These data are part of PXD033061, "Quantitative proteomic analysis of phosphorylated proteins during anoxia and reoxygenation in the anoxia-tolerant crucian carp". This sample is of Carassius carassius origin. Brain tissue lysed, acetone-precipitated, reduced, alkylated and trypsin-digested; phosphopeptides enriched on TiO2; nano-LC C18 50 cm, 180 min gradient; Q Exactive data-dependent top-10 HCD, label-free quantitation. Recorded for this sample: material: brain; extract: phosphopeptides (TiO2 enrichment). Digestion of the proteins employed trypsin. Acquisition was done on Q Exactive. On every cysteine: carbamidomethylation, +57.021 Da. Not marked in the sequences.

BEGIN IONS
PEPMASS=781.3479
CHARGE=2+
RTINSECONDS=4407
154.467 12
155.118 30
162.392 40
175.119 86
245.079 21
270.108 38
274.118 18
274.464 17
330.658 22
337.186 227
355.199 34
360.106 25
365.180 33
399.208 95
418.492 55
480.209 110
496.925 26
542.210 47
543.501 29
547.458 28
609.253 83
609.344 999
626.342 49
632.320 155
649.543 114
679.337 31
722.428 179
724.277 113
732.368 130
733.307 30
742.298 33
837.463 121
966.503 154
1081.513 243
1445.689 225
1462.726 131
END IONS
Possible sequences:
* EAS(+79.97)LDEDIPLSHR | high
Modified residues: phosphorylation on S3; Error: -0.6 ppm; Intensity explained: 59%; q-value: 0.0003; Residues whose order the peaks leave open: E1-L4, P9-L10, S11-H12
Assigned peaks: 609.344: y5; 1081.513: y9; 722.428: y6; 632.320: y11-H3PO4++; 966.503: y8; 732.368: precursor-H3PO4++; 837.463: y7; 399.208: y3; 175.119: y1; 270.108: b3-H3PO4; 742.298: b7-H3PO4